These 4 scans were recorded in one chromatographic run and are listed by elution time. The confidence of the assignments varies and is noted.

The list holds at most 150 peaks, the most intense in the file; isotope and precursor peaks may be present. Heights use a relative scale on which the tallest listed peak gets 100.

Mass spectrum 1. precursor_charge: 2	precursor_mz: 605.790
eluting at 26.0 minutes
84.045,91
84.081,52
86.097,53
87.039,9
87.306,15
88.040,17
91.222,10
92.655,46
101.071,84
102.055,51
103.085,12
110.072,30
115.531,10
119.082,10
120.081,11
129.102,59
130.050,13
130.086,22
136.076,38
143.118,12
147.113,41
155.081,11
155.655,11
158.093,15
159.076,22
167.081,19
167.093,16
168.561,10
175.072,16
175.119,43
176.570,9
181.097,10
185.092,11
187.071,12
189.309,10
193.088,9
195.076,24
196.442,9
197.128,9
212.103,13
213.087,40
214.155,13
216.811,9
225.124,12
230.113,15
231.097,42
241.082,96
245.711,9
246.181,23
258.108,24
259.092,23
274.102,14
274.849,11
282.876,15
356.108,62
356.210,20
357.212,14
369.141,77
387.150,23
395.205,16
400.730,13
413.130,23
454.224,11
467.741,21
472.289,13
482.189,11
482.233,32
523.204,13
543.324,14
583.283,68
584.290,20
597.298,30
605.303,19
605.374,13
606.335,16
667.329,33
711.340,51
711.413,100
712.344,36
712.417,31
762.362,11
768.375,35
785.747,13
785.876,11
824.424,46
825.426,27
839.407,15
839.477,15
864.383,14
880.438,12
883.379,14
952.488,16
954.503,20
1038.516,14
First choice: EEQLQTSGYR
Assignment confidence: 99%
Share of listed intensity explained: 41% | Bond coverage: 7 of 9
Marked peaks:
immonium E-H2O	84.045
immonium L/I	86.097
immonium Q	101.071
a1	102.055
immonium Y	136.076
y1-NH3	158.093
y1	175.119
a2	231.097
b2-H2O	241.082
b2	259.092
b3-H2O	369.141
b3	387.150
y3	395.205
y8-H2O 2+	467.741
y4	482.233
y5	583.283
y5 M+1	584.290
y6	711.340
y6 M+1	712.344
y7	824.424
y7 M+1	825.426
y8	952.488
Probably co-isolated: QEDGAPAAPISR [z=2] - b2 258.108, y4 472.289, y5 543.324, y7 711.413, y9 839.477, y10 954.503

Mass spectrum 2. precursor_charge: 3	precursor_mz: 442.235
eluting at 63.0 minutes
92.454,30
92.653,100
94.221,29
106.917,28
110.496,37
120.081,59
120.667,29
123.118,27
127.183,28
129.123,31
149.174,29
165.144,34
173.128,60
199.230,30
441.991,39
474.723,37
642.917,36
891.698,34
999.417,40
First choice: unassigned

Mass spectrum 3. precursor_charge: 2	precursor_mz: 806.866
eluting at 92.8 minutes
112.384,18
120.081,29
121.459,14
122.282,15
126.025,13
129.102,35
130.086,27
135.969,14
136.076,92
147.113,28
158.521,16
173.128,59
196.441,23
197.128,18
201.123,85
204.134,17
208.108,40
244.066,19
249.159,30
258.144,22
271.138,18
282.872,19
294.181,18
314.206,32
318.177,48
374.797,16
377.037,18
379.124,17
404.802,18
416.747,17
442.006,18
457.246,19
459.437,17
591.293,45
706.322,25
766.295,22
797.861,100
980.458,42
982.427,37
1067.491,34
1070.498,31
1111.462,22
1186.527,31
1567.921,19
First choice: QPLYEFEDC[Carbamidomethyl]LGGGK
Assignment confidence: 99%
Share of listed intensity explained: 42% | Bond coverage: 7 of 13
Marked peaks:
immonium F	120.081
y1-H2O	129.102
y1-NH3	130.086
immonium Y	136.076
y1	147.113
y2	204.134
b2-H2O	208.108
y4	318.177
y6	591.293
y7	706.322
precursor-H2O 2+	797.861
y9	982.427
y10	1111.462

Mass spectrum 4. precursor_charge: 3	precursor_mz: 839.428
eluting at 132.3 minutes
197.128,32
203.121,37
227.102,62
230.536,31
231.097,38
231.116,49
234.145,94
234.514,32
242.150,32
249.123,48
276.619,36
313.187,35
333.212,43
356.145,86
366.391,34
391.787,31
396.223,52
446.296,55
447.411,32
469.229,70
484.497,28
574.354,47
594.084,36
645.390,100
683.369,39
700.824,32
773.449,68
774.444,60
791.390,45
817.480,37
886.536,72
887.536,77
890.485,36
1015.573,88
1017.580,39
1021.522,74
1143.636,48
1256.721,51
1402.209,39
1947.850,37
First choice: ETPEELTSASSQLQELQAQLVSK
Assignment confidence: 99%
Share of listed intensity explained: 54% | Bond coverage: 11 of 22
Marked peaks:
PE internal	227.102
b2	231.097
y2	234.145
QL internal	242.150
LQA internal	313.187
y3	333.212
PEE internal	356.145
y4	446.296
PEEL internal	469.229
y5	574.354
y6	645.390
y7	773.449
y8	886.536
y8 M+1	887.536
y9	1015.573
y10	1143.636
y11	1256.721

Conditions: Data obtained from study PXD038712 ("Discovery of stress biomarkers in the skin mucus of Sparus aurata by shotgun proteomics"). The sample was sourced from Sparus aurata. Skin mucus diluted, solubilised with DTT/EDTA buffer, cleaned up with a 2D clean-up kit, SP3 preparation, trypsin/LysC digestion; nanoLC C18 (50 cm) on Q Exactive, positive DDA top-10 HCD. The sample: material: skin mucus; treatment: hypoxia. The peptides result from digestion with trypsin. Source instrument: Q Exactive.